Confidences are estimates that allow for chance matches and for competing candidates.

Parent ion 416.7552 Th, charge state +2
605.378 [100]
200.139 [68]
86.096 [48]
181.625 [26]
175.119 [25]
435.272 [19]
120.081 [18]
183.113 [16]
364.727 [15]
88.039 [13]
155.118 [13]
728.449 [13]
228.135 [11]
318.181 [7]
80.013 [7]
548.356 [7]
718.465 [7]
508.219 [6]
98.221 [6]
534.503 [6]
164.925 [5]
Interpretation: NLGLFLR (confidence 98%)
Molecular formula: C39H65N11O9; Calculated monoisotopic mass: 831.4967 Da; Error: -1.0 ppm; Explained intensity: 71%; Cleavages seen: 5 of 6; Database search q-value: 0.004; Observed mass: 831.496 Da
Interpreted peaks: 605.378 = y5 | 200.139 = a2 | 86.096 = Imm-L/I | 175.119 = y1 | 435.272 = y3 | 120.081 = Imm-F | 228.135 = b2 | 318.181 = int GLF | 548.356 = y4 | 718.465 = y6

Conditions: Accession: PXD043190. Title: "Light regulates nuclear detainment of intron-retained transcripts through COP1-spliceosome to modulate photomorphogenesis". The biological material was derived from Arabidopsis thaliana. Conditions of this sample: genotype: DCS3 overexpression (HA tag); treatment: immunoprecipitation bait DCS3 (HA tag). The proteins were cleaved with trypsin. MS/MS on Orbitrap Fusion, fragmentation by HCD.